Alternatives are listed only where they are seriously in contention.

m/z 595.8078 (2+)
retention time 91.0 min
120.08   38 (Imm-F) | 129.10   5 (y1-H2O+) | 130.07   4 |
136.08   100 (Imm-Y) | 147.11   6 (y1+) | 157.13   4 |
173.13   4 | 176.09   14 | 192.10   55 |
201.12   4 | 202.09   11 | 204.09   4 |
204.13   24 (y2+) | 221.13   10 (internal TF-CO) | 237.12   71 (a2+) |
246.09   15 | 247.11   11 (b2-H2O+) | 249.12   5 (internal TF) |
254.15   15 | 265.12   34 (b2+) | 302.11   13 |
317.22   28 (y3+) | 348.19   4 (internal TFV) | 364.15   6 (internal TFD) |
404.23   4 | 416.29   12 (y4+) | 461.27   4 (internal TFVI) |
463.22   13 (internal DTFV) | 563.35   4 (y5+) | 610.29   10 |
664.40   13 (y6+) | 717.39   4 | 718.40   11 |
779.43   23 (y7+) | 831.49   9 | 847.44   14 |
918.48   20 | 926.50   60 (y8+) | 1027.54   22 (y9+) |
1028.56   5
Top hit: YTFDTFVIGK
Reliability: secure, 99%
Monoisotopic mass: 1189.6019 Da | Mass error: -0.7 ppm | Matched intensity: 69% | Cleavages seen: 9 of 9 | Protein: Chromosomal replication initiator protein DnaA (dnaA, A0A3Q8CAL0)

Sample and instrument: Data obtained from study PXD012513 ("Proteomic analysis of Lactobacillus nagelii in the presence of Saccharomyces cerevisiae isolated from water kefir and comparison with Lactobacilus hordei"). Experimental condition: organism: Liquorilactobacillus hordei; strain: TMW 1.1822; material: whole culture cells; treatment: none (single culture); time: 10 hour; medium: water kefir medium. Protease: trypsin. Data were collected with HCD fragmentation on Q Exactive HF.